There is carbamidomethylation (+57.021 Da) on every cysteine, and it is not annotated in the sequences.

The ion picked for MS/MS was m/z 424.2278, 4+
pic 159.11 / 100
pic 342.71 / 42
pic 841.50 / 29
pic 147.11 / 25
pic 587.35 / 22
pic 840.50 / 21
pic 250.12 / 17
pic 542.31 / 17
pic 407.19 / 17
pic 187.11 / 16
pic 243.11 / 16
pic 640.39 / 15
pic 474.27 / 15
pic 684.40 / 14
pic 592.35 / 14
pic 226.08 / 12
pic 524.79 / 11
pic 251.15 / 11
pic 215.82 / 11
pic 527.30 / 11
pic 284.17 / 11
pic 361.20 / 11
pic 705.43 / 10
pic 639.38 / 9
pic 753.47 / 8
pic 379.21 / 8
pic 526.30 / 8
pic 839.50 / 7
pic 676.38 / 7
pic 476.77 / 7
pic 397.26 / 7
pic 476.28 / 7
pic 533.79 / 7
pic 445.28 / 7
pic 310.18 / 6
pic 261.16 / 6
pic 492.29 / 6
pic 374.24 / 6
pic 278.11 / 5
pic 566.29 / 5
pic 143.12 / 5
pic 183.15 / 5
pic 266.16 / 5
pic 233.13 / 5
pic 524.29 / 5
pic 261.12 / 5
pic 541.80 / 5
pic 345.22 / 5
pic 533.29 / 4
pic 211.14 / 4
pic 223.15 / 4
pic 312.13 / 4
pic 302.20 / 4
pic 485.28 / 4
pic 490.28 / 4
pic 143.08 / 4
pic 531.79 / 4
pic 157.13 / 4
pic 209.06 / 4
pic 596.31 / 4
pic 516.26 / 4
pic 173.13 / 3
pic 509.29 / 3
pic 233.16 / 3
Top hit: HLELAIRNDEELNK 0.90
Elemental formula: C72H120N22O25
Theoretical neutral mass: 1692.8795 Da
Error: +1.5 ppm
Bond coverage: 7 of 13
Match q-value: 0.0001
Protein's organism: Bos taurus
Fragment annotation:
147.11  y1
474.27  b8++
251.15  b2
261.16  y2
374.24  y3
223.15  a2
485.28  y4-H2O
531.79  b9++
596.31  b10++
Likely co-fragmented peptide: SVNQSLLELHK (3+, m/z 423.24): b2 187.11, y2 284.17, y3 397.26, y4 526.30, y5 639.38, y7 839.50

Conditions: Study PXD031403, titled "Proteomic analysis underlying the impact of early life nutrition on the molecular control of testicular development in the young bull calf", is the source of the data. The biological source of the sample is Bos taurus. Holstein bull calves were fed a high or moderate plane of nutrition for the first 12 weeks of life. Testes parenchyma proteomes were compared to see how early life nutrition affects testicular development. The sample: material: testes parenchyma. Peptides were generated by digestion with trypsin. The measurements used Q Exactive as the mass spectrometer and HCD for fragmentation.